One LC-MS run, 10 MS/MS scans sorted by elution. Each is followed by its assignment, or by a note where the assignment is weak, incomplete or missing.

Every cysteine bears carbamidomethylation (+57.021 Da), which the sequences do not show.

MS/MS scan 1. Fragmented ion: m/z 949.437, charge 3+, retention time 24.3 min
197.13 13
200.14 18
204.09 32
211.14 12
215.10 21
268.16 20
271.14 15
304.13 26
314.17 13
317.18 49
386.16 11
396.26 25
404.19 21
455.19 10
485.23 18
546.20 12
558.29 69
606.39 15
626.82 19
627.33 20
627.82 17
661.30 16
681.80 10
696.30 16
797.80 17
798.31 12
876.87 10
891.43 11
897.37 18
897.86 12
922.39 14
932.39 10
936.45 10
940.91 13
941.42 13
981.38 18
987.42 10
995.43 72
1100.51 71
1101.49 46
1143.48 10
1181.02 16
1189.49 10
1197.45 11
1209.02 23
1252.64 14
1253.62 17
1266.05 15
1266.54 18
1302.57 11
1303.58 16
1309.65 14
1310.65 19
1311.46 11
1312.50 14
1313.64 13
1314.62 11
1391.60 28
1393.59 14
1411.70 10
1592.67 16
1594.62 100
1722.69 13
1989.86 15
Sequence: VDVNGCPLPVAKPADNTDECSNSPCK selected as M+2
Conf.: probable, 85%
Intensity explained: 40%; Bonds covered: 12 of 25
Labelled peaks: 215.10 -> b2; 268.16 -> internal PVA; 271.14 -> internal VNG; 314.17 -> b3; 396.26 -> internal PVAK; 404.19 -> y3; 485.23 -> b5; 606.39 -> internal PLPVAK; 797.80 -> y14++; 897.37 -> y16++; 981.38 -> y8; 995.43 -> y18++; 1100.51 -> y20++; 1197.45 -> y10; 1209.02 -> y22++; 1266.05 -> y23++; 1594.62 -> y14; 1722.69 -> y15; 1989.86 -> y18

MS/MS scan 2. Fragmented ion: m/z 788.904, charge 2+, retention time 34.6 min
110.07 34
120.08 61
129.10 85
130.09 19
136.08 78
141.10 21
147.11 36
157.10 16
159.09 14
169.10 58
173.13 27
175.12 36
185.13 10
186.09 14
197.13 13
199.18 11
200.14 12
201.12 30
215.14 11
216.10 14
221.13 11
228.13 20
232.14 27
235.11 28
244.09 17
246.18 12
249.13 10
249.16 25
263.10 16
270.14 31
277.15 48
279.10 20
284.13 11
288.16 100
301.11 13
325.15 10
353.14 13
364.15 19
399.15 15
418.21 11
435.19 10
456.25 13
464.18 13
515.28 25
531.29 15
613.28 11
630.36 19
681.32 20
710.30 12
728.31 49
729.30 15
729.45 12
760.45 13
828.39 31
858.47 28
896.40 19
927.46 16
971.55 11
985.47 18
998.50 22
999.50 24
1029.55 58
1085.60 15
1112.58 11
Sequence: ENVM(ox)NLEVVLADGR selected as M+2
Conf.: probable, 90%
Intensity explained: 13%; Bonds covered: 9 of 13
Labelled peaks: 175.12 -> y1; 216.10 -> a2; 232.14 -> y2; 244.09 -> b2; 325.15 -> b3-H2O; 418.21 -> y4; 531.29 -> y5; 630.36 -> y6; 858.47 -> y8; 971.55 -> y9; 1085.60 -> y10

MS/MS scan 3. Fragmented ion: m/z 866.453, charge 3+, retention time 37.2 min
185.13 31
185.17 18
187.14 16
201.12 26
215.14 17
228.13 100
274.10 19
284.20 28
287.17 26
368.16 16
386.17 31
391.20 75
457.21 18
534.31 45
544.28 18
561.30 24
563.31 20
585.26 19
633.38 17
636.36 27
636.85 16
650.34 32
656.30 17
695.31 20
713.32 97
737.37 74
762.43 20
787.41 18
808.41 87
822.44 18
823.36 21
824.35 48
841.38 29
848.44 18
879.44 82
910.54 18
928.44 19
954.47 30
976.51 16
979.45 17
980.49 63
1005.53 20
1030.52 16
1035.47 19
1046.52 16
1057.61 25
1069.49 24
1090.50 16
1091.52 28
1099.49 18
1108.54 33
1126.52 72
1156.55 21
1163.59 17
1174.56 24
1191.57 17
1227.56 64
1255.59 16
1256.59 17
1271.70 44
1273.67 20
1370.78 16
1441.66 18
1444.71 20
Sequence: IKVGSPTIGGFVDVTGDLQGAQAHTE
Conf.: probable, 90%
Intensity explained: 42%; Bonds covered: 14 of 25
Labelled peaks: 228.13 -> internal IGG; 274.10 -> internal TGD; 368.16 -> y3-H2O; 386.17 -> y3; 457.21 -> y4; 585.26 -> y5; 636.36 -> b13++; 656.30 -> y6; 695.31 -> y7-H2O; 713.32 -> y7; 822.44 -> b17++; 823.36 -> y8-H2O; 824.35 -> y8-NH3; 841.38 -> y8; 910.54 -> b10; 954.47 -> y9; 1057.61 -> b11; 1069.49 -> y10; 1091.52 -> y22-H2O++; 1126.52 -> y11; 1227.56 -> y12; 1271.70 -> b13; 1370.78 -> b14; 1441.66 -> y14

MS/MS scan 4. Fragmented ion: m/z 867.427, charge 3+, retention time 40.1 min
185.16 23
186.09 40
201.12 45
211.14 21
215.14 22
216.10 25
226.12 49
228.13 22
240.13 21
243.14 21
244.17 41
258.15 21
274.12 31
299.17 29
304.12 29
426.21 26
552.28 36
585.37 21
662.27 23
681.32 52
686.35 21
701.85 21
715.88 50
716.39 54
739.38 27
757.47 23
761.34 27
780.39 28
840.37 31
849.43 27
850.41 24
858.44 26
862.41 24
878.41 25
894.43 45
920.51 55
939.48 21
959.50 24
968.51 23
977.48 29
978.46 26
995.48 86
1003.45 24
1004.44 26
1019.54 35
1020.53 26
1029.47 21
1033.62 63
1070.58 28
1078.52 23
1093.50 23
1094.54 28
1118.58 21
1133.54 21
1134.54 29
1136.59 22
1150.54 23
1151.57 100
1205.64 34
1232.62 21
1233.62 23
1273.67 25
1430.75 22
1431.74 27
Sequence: AVSWIEPTFSDNVGVTNVENQYK selected as M+3
Conf.: probable, 90%
Intensity explained: 30%; Bonds covered: 9 of 22
Labelled peaks: 240.13 -> b3-H2O; 258.15 -> b3; 426.21 -> b4-H2O; 552.28 -> y4; 681.32 -> y5; 686.35 -> b6; 780.39 -> y6; 894.43 -> y7; 977.48 -> y8-H2O; 978.46 -> y8-NH3; 995.48 -> y8; 1094.54 -> y9; 1134.54 -> y10-NH3; 1151.57 -> y10; 1232.62 -> y11-H2O; 1233.62 -> y11-NH3

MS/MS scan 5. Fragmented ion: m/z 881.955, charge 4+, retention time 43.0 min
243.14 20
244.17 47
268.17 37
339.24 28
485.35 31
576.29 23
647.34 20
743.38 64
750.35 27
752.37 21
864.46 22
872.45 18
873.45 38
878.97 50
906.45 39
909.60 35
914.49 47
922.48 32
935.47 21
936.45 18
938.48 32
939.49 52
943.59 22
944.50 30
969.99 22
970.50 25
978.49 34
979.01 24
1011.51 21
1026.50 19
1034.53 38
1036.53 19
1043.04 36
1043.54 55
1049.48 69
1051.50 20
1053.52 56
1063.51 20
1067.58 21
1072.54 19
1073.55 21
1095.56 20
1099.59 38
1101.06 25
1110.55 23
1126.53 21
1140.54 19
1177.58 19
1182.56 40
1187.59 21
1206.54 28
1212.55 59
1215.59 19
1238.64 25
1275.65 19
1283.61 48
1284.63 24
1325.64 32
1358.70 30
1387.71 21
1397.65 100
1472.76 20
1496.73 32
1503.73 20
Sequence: LLYECAPMAYIIEQAGGM(ox)ASDGKQPVLDIKPK selected as M+2
Conf.: probable, 85%
Intensity explained: 30%; Bonds covered: 9 of 31
Labelled peaks: 244.17 -> y2; 339.24 -> internal IKP; 485.35 -> y4; 576.29 -> internal PMAYI; 750.35 -> b6; 878.97 -> y17++; 914.49 -> y18++; 1034.53 -> y20-NH3++; 1043.04 -> y20++; 1043.54 -> y20++ M+1; 1049.48 -> b9; 1067.58 -> y21-CH4SO++; 1099.59 -> y21++; 1212.55 -> b10; 1325.64 -> b11

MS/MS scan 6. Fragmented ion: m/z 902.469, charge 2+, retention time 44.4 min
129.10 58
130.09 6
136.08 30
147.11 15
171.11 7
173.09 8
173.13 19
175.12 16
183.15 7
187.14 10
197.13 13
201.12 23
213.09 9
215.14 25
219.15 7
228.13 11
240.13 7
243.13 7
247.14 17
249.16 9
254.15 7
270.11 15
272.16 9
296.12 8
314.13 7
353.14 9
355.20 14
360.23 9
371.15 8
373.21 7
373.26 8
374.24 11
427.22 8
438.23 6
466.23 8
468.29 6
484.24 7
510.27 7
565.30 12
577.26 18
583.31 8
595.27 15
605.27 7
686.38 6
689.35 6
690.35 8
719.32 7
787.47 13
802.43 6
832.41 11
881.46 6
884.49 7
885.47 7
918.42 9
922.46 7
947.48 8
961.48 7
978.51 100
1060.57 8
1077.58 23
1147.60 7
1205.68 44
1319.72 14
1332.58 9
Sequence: EIGPDTLVPCFTVNLK selected as M+1
Conf.: probable, 90%
Intensity explained: 41%; Bonds covered: 6 of 15
Labelled peaks: 129.10 -> y1-H2O; 130.09 -> y1-NH3; 147.11 -> y1; 215.14 -> a2; 243.13 -> b2; 270.11 -> internal GPD; 272.16 -> a3; 296.12 -> internal PDT-H2O; 314.13 -> internal PDT; 371.15 -> internal GPDT; 374.24 -> y3; 427.22 -> internal PDTL; 595.27 -> b6-H2O; 605.27 -> internal PCFTV; 719.32 -> internal PCFTVN; 881.46 -> y7; 961.48 -> y8-NH3; 978.51 -> y8; 1077.58 -> y9

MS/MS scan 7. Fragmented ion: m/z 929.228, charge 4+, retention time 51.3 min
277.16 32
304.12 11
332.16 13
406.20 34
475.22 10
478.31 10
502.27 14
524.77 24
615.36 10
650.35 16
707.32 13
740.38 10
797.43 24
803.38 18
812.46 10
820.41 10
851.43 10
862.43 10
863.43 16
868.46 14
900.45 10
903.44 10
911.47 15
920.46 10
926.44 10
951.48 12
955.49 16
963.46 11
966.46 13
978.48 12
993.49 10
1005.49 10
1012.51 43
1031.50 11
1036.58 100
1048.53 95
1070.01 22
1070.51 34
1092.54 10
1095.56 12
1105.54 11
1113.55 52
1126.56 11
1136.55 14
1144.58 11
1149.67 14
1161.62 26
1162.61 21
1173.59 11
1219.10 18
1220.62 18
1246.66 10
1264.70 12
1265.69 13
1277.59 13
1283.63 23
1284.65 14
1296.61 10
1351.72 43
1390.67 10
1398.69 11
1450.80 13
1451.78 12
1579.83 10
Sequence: TILEKYDDNFDGKLDLEELANILPTEENFLAK selected as M+3
Conf.: probable, 90%
Intensity explained: 25%; Bonds covered: 9 of 31
Labelled peaks: 478.31 -> y4; 524.77 -> y9++; 951.48 -> y8; 978.48 -> b8; 1005.49 -> b17++; 1031.50 -> y9-NH3; 1048.53 -> y9; 1070.01 -> b18++; 1070.51 -> b18++ M+1; 1126.56 -> b19++; 1144.58 -> y10-NH3; 1161.62 -> y10; 1219.10 -> b21++

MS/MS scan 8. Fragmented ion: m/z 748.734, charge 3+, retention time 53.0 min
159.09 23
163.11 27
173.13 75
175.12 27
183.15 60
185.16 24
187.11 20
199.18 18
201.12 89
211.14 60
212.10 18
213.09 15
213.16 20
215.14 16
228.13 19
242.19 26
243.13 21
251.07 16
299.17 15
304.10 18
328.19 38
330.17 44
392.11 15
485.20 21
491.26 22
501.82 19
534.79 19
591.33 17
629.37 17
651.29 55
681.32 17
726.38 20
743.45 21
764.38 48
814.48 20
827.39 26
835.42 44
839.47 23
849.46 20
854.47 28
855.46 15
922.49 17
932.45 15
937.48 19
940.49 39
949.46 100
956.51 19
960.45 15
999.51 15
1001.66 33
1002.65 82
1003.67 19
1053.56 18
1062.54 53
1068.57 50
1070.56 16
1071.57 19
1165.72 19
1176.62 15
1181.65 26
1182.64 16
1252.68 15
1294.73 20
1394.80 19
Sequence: KIPGASGDLTQLLNAICCAIK selected as M+1
Conf.: secure, 99%
Intensity explained: 35%; Bonds covered: 10 of 20
Labelled peaks: 242.19 -> b2; 299.17 -> internal LNA; 330.17 -> internal DLT; 392.11 -> internal CCA; 485.20 -> internal PGASGD; 491.26 -> y4; 534.79 -> b11++; 591.33 -> b12++; 651.29 -> y5; 726.38 -> b8; 764.38 -> y6; 835.42 -> y7; 839.47 -> b9; 922.49 -> b10-H2O; 949.46 -> y8; 1062.54 -> y9; 1068.57 -> b11; 1181.65 -> b12; 1294.73 -> b13

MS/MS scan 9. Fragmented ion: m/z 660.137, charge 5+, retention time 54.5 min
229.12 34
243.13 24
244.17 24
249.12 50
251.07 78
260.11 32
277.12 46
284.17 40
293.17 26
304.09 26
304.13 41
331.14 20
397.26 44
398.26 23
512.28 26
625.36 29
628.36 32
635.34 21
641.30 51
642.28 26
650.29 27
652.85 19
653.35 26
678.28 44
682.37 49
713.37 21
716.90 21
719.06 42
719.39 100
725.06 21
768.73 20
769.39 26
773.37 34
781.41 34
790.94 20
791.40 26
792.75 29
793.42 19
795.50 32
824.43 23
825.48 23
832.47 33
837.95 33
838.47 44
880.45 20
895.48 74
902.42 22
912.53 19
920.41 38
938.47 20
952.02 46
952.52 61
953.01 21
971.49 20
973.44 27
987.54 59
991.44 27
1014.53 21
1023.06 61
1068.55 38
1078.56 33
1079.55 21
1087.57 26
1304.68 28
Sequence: FEWGTGLEAMQAALDLEKHVNESLLDLHK selected as M+2
Conf.: probable, 95%
Intensity explained: 56%; Bonds covered: 19 of 28
Labelled peaks: 229.12 -> internal LD; 243.13 -> internal LE; 249.12 -> a2; 260.11 -> internal MQ; 277.12 -> b2; 284.17 -> y2; 331.14 -> internal AMQ; 397.26 -> y3; 512.28 -> y4; 625.36 -> y5; 650.29 -> a6; 652.85 -> y11++; 678.28 -> b6; 682.37 -> y18+++; 716.90 -> y12++; 725.06 -> y19+++; 768.73 -> y20+++; 773.37 -> b7-H2O; 781.41 -> y13++; 825.48 -> y7; 837.95 -> y14++; 895.48 -> y15++; 902.42 -> b8-H2O; 920.41 -> b8; 952.02 -> y16++; 952.52 -> y16++ M+1; 973.44 -> b9-H2O; 987.54 -> y17++; 991.44 -> b9; 1014.53 -> y18-NH3++; 1023.06 -> y18++; 1068.55 -> y9; 1078.56 -> y19-NH3++; 1304.68 -> y11

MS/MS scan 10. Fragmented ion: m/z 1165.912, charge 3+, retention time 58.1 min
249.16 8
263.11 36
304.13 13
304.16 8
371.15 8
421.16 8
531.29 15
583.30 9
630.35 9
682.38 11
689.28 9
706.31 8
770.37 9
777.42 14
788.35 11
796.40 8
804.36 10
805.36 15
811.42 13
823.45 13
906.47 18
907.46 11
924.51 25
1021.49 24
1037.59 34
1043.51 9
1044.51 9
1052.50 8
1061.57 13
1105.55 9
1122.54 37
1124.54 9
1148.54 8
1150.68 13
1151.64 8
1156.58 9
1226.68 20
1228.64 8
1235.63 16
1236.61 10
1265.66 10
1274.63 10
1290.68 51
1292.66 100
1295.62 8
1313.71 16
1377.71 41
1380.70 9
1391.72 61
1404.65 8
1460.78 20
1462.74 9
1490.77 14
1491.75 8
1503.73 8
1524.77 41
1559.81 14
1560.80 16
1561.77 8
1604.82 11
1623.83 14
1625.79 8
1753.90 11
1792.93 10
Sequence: KPDEIVELILDN(deam)CYSTNVVGLTDEFVNLER
Conf.: uncertain, 45%
Other contenders: KPDEIVELILDNCYSTNVVGLTDEFVNLER selected as M+1, uncertain, 40%
Labelled peaks (first sequence): 304.16 -> y2; 531.29 -> y4; 583.30 -> b5; 630.35 -> y5; 682.38 -> b6; 777.42 -> y6; 811.42 -> b7; 906.47 -> y7; 924.51 -> b8; 1021.49 -> y8; 1037.59 -> b9; 1044.51 -> b18-NH3++; 1122.54 -> y9; 1150.68 -> b10; 1235.63 -> y10; 1274.63 -> y11-H2O; 1292.66 -> y11; 1295.62 -> b23++; 1380.70 -> b12; 1391.72 -> y12; 1490.77 -> y13; 1604.82 -> y14; 1792.93 -> y16

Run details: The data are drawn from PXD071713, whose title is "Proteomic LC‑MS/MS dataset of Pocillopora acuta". Origin (species): Pocillopora acuta. Conditions of this sample: material: whole larvae (pool of 10); time: stage 4 settler. Cleaved with trypsin. Fragmentation: HCD; instrument: Q Exactive HF.